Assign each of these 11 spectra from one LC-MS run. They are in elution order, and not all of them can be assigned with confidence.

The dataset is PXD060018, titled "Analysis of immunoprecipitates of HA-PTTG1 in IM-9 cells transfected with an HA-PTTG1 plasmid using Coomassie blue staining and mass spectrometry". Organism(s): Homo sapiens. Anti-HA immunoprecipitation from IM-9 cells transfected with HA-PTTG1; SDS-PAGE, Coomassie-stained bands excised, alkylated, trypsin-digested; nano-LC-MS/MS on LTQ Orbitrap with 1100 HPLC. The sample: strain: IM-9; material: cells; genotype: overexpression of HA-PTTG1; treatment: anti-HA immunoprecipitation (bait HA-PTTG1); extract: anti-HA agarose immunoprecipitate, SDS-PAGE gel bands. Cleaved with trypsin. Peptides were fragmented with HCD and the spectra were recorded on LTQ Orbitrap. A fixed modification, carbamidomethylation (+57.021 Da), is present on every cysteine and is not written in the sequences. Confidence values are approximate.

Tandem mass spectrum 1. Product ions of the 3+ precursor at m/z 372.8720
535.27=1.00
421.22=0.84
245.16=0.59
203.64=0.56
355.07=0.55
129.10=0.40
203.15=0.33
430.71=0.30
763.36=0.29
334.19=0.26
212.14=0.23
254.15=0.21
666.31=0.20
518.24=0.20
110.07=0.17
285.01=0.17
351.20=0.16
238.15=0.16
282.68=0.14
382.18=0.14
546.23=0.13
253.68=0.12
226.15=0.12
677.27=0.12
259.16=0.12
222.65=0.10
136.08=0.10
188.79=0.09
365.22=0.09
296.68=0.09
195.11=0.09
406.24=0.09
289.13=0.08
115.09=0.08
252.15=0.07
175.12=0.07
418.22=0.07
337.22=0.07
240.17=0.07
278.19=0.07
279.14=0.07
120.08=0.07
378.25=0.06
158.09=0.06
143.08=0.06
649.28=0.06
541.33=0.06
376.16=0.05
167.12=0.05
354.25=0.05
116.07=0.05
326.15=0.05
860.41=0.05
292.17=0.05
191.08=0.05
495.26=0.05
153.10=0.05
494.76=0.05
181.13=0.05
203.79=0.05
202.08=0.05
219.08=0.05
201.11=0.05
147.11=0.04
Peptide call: KKPPMNSMR(+28.03) - 0.85
Formula: C47H85N15O12S2
Mass error: -0.2 ppm
Share of listed intensity explained: 48%
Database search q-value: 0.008
Organism: Homo sapiens
Observed mass: 1115.594 Da
Order not shown by the fragments: none
What each peak is: [(129.10, "b2^2"), (167.12, "internal PP-28"), (191.08, "internal SM-28"), (195.11, "internal PP"), (202.08, "internal NS"), (203.15, "y1"), (219.08, "internal SM"), (226.15, "b4^2"), (240.17, "b2-17"), (326.15, "internal PPM"), (334.19, "y2"), (337.22, "b3-17"), (354.25, "b3"), (382.18, "y6^2"), (421.22, "y3"), (430.71, "y7^2"), (494.76, "y8^2"), (495.26, "y8^2 isotope"), (518.24, "y4-17"), (535.27, "y4"), (649.28, "y5-17"), (666.31, "y5"), (763.36, "y6"), (860.41, "y7")]

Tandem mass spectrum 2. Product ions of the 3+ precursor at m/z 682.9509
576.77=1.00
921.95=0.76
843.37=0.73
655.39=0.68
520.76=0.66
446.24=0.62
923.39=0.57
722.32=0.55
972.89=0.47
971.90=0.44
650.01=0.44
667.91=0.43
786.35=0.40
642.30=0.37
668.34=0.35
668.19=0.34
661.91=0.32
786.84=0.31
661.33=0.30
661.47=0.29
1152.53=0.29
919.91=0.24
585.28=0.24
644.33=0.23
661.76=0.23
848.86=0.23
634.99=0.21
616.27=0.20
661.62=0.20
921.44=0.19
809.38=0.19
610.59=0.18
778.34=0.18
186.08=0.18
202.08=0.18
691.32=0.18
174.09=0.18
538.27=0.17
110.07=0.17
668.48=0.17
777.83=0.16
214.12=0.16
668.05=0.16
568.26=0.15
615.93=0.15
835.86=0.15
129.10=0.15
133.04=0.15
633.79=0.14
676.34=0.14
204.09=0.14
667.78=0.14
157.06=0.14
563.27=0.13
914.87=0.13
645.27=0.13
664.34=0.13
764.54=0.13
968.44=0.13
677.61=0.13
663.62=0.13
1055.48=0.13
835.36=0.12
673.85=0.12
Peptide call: NSCNQCNEPRPEDSRPS - 0.99
Formula: C77H123N29O33S2
Mass error: +1.4 ppm
Share of listed intensity explained: 40%
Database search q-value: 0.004
Organism: Homo sapiens
Observed mass: 2045.831 Da
Order not shown by the fragments: N1-S2, P9-D13, S14-S17
What each peak is: [(133.04, "imm C(cam)"), (174.09, "a2"), (202.08, "b2"), (446.24, "y4"), (520.76, "y9^2"), (576.77, "y10-17^2"), (585.28, "y10^2"), (615.93, "y15^3"), (616.27, "y15^3 isotope"), (633.79, "y11-17^2"), (642.30, "y11^2"), (722.32, "y12^2"), (777.83, "y13-17^2"), (778.34, "y13-17^2 isotope"), (786.35, "y13^2"), (843.37, "y14^2"), (914.87, "y15-17^2"), (923.39, "y15^2"), (1152.53, "y10-17")]

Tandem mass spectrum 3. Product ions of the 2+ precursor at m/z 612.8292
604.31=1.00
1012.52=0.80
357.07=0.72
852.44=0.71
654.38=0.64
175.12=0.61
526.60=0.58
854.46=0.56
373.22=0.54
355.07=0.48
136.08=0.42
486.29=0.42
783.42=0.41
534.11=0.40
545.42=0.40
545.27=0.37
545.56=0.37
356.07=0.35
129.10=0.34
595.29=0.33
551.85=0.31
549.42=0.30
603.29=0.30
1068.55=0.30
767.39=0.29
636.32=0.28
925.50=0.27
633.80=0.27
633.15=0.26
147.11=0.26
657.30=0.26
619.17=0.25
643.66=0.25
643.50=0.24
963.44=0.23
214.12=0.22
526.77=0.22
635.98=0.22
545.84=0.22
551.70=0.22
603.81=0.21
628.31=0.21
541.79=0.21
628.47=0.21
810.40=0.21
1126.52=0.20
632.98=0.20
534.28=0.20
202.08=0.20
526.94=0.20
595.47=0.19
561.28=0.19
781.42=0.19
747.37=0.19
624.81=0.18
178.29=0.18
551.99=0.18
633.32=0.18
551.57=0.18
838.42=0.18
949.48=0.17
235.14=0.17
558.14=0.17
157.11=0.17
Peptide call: RMVAPPAEPTR - 0.98
Formula: C52H89N17O15S
Mass error: -0.5 ppm
Share of listed intensity explained: 19%
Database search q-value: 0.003
Observed mass: 1223.644 Da
Order not shown by the fragments: M2-A4, P5-E8
What each peak is: [(157.11, "y1-18"), (175.12, "y1"), (373.22, "y3"), (604.31, "precursor-17^2"), (767.39, "y7"), (852.44, "b8"), (949.48, "b9"), (1068.55, "y10")]

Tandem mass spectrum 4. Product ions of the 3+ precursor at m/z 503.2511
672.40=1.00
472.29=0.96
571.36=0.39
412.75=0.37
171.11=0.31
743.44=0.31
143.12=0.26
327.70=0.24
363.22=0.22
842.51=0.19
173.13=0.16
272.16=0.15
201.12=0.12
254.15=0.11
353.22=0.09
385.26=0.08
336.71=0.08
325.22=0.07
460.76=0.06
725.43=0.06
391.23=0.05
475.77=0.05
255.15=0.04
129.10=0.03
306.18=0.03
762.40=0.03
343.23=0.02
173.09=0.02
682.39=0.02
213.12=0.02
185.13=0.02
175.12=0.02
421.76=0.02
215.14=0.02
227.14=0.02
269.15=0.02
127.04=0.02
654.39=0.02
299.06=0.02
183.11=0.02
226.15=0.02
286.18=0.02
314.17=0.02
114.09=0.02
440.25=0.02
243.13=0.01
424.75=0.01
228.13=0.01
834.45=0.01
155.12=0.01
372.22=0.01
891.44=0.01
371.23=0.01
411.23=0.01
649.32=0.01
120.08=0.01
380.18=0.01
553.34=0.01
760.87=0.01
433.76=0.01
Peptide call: no peptide assigned
Observed mass: 1506.731 Da

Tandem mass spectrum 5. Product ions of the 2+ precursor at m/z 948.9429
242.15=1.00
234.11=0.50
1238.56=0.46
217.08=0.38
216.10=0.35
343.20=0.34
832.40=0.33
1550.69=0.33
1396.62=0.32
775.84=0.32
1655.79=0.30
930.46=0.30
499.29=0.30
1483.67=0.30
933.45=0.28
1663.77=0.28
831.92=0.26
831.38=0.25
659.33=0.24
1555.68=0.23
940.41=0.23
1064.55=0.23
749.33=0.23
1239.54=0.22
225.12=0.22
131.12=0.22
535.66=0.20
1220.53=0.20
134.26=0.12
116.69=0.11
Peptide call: LQTASDESYKDPTNIQS - 0.90
Formula: C79H125N21O33
Mass error: -1.9 ppm
Share of listed intensity explained: 62%
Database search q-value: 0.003
Organism: Homo sapiens
Observed mass: 1895.871 Da
Order not shown by the fragments: L1-Q2, D6-D11, P12-N14, Q16-S17
What each peak is: [(216.10, "y2-18"), (217.08, "y2-17"), (225.12, "b2-17"), (234.11, "y2"), (242.15, "b2"), (343.20, "b3"), (659.33, "y6"), (775.84, "b14^2"), (832.40, "b15^2"), (1220.53, "b11-18"), (1238.56, "b11"), (1396.62, "y12"), (1483.67, "y13"), (1550.69, "b14"), (1663.77, "b15")]

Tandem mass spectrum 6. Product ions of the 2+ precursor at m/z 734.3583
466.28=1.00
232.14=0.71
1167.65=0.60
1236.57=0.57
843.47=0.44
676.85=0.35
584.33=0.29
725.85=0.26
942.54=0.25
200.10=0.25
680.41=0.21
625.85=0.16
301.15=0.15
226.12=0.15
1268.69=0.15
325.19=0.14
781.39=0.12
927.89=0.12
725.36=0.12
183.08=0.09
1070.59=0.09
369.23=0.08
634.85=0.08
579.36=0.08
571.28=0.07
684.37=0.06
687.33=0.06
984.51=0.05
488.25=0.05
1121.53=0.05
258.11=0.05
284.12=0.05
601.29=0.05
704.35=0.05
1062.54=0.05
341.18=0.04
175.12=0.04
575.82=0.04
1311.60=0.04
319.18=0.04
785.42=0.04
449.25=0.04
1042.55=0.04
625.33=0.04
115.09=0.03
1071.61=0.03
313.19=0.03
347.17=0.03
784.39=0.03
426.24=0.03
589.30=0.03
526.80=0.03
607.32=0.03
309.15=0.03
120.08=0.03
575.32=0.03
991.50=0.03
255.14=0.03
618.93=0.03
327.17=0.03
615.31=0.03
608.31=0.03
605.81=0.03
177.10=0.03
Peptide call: DAAMAARPHSIDGR - 0.99
Formula: C59H98N22O20S
Mass error: -1.9 ppm
Share of listed intensity explained: 31%
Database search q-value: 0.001
Organism: Homo sapiens
Observed mass: 1466.702 Da
Order not shown by the fragments: M4-R7, H9-I11
What each peak is: [(175.12, "y1"), (232.14, "y2"), (258.11, "b3"), (347.17, "y3"), (605.81, "y11^2"), (676.85, "y13^2"), (687.33, "b7"), (725.36, "precursor-18^2"), (725.85, "precursor-17^2"), (781.39, "y7"), (784.39, "b8"), (991.50, "y9-17"), (1062.54, "y10-17"), (1236.57, "b12")]

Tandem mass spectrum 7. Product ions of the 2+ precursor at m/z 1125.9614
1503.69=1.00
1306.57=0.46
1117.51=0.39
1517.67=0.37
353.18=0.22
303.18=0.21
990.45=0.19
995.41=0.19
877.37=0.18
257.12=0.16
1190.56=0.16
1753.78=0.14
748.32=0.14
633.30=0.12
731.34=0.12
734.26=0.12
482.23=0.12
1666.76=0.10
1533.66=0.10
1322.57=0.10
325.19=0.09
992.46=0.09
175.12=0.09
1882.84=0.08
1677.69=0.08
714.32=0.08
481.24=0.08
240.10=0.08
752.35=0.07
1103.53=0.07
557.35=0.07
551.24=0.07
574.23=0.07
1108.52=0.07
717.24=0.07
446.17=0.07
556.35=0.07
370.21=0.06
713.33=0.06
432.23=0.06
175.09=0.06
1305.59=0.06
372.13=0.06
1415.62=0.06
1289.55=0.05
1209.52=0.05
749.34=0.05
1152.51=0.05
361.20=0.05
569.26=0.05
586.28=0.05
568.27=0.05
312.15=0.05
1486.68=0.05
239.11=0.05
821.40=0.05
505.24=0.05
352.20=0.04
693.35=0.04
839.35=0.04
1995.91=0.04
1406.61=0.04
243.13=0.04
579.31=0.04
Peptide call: AGDW(+15.99)QCPNPGCGNQNFAWR - 0.70
Observed mass: 2249.908 Da
What each peak is: [(175.12, "y1"), (361.20, "y2"), (372.13, "internal CPN"), (432.23, "y3"), (446.17, "b4"), (574.23, "b5"), (579.31, "y4"), (693.35, "y5"), (734.26, "b6"), (821.40, "y6"), (839.35, "y14^2"), (992.46, "y8"), (1152.51, "y9"), (1209.52, "y10"), (1289.55, "y11-17"), (1306.57, "y11"), (1517.67, "y13"), (1677.69, "y14")]

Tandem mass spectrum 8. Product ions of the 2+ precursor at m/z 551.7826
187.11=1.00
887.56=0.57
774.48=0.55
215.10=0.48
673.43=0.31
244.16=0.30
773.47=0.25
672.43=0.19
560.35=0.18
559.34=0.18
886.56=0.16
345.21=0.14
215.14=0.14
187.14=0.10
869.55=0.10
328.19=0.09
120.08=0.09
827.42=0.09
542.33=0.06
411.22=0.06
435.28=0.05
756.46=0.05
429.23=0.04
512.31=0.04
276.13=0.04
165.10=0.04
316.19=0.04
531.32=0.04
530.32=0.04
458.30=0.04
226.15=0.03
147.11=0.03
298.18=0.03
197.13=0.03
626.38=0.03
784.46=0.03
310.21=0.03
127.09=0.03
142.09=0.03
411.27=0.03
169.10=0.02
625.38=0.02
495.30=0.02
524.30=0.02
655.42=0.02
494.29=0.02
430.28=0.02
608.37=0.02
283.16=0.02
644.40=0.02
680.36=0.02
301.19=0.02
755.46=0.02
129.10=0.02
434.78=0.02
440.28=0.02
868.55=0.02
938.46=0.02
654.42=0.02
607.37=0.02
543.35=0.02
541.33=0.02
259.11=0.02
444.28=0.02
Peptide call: FQFFSGIEK - 0.40
Observed mass: 1101.551 Da
What each peak is: [(120.08, "imm F"), (129.10, "y1-18"), (147.11, "y1"), (259.11, "b2-17"), (276.13, "b2"), (429.23, "y4-17"), (680.36, "y6"), (827.42, "b7"), (938.46, "b8-18")]

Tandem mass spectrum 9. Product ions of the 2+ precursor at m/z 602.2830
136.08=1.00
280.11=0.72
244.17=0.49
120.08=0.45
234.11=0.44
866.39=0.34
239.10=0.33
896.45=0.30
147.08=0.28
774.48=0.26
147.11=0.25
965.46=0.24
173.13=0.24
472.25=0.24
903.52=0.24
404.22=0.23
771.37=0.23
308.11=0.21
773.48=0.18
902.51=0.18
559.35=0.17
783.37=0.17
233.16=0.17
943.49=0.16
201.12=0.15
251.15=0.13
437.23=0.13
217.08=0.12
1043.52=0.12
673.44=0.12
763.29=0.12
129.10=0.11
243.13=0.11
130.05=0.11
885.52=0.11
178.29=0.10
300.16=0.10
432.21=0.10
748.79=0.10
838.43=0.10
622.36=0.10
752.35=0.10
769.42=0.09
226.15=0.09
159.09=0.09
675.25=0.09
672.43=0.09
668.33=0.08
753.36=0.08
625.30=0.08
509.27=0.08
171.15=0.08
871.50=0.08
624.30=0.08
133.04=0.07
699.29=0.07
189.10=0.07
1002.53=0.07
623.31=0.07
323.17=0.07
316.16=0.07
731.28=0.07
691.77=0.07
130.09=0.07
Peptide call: IHWWENVYG - 0.80
Observed mass: 1202.551 Da
What each peak is: [(136.08, "imm Y"), (159.09, "imm W"), (239.10, "y2"), (251.15, "b2"), (437.23, "b3"), (623.31, "b4"), (752.35, "b5"), (866.39, "b6"), (965.46, "b7")]

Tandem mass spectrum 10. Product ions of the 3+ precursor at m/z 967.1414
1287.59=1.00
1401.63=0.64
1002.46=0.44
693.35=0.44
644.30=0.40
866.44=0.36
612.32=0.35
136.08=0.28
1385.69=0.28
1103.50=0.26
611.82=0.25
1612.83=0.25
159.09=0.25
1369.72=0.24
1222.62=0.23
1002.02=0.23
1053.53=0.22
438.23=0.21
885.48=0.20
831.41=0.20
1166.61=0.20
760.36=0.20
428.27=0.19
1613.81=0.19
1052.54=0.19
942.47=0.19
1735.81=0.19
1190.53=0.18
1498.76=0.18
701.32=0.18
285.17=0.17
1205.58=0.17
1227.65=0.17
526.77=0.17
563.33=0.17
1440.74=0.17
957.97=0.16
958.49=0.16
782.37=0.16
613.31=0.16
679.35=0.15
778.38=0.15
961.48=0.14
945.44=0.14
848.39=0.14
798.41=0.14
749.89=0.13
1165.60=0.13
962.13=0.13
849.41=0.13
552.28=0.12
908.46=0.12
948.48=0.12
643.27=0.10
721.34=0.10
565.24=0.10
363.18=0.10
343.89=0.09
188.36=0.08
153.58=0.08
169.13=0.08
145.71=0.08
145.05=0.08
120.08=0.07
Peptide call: QRPGQGLEWIGRIHPSDSDTNYNQK as its M+3 isotope - 0.50 or QRPGQGLEWIGRIHPSDSDTN(+0.98)YNQK as its M+2 isotope - 0.15
Deamidation and a 13C precursor both add about 1 Da.
Observed mass: 2898.402 Da (M+3 peak)
What each peak is under the best match: [(136.08, "imm Y"), (159.09, "imm W"), (285.17, "b2"), (526.77, "b9^2"), (552.28, "y4"), (611.82, "b11^2"), (612.32, "b11^2 isotope"), (849.41, "b8-17"), (866.44, "b8"), (1165.60, "b10"), (1166.61, "b10 isotope"), (1222.62, "b11")]

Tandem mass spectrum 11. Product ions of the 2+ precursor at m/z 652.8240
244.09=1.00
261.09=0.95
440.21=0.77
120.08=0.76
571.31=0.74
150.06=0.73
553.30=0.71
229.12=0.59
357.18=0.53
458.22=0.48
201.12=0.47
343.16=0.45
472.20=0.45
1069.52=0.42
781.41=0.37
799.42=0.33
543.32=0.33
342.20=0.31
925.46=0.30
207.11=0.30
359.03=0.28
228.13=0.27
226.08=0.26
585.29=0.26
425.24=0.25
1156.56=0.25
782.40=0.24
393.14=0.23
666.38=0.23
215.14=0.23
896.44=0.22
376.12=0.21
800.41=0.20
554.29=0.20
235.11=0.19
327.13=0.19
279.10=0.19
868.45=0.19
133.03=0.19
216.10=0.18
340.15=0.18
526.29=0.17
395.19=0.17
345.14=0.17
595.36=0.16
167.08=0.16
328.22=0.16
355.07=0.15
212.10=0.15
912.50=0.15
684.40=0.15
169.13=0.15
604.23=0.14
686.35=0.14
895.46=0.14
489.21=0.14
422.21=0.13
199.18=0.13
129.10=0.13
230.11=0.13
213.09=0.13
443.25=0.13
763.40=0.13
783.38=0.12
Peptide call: LDQTLLDLNEM - 0.99
Formula: C55H93N13O21S
Mass error: +0.4 ppm
Share of listed intensity explained: 65%
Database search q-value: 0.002
Organism: Homo sapiens
Observed mass: 1303.633 Da
Order not shown by the fragments: L1-D2
What each peak is: [(150.06, "y1"), (201.12, "a2"), (212.10, "internal QT-18"), (215.14, "internal TL"), (216.10, "internal DQ-28"), (228.13, "internal LN"), (229.12, "b2"), (230.11, "internal QT"), (244.09, "internal DQ"), (261.09, "y2-18"), (279.10, "y2"), (327.13, "internal DQT-18"), (328.22, "internal TLL"), (340.15, "b3-17"), (342.20, "internal LLD"), (343.16, "internal DLN"), (345.14, "internal DQT"), (357.18, "b3"), (376.12, "y3-17"), (393.14, "y3"), (440.21, "b4-18"), (458.22, "b4"), (472.20, "internal DLNE"), (553.30, "b5-18"), (554.29, "b5-17"), (571.31, "b5"), (604.23, "y5-17"), (666.38, "b6-18"), (684.40, "b6"), (781.41, "b7-18"), (782.40, "b7-17"), (799.42, "b7"), (912.50, "b8")]